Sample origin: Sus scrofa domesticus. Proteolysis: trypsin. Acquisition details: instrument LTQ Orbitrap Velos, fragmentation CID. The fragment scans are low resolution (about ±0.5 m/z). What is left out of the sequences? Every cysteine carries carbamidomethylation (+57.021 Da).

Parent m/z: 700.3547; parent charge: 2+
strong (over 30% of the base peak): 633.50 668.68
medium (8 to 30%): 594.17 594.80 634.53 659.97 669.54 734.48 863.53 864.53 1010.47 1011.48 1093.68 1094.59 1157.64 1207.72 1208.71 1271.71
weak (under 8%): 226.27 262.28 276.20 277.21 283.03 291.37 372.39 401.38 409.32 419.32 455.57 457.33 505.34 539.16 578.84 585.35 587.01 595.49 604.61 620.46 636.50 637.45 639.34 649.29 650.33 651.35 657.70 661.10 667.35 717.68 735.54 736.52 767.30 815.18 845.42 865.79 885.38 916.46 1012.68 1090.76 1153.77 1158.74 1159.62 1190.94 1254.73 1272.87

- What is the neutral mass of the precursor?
  1398.695 Da [(m/z − 1.00728) × 2].

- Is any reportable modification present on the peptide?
  Yes. Mods: oxidation on M3.

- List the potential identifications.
  KNM[Oxidation]FETPFLTR, 99%

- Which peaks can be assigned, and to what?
  226.27 = b2-NH3 | 276.20 = y2 | 633.50 = y5 | 634.53 = y5 iso1 | 636.50 = y10++ | 649.29 = b5-NH3 | 734.48 = y6 | 735.54 = y6 iso1 | 767.30 = b6 | 863.53 = y7 | 1010.47 = y8 | 1157.64 = y9 | 1158.74 = y9 iso1 | 1207.72 = b10-H2O | 1208.71 = b10-H2O iso1 | 1254.73 = y10-NH3 | 1271.71 = y10 | 1272.87 = y10 iso1

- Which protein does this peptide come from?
  Lactadherin (MFGE8, P79385), residues 377 to 387; number of other genes with the same peptide: 5.

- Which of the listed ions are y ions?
  y2, y5, y6, y7, y8, y9 and y10.

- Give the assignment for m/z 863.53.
  What appears at m/z 863.53 is y7, namely the last 7 residues (ETPFLTR), charge 1+.

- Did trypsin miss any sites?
  1, located after K1.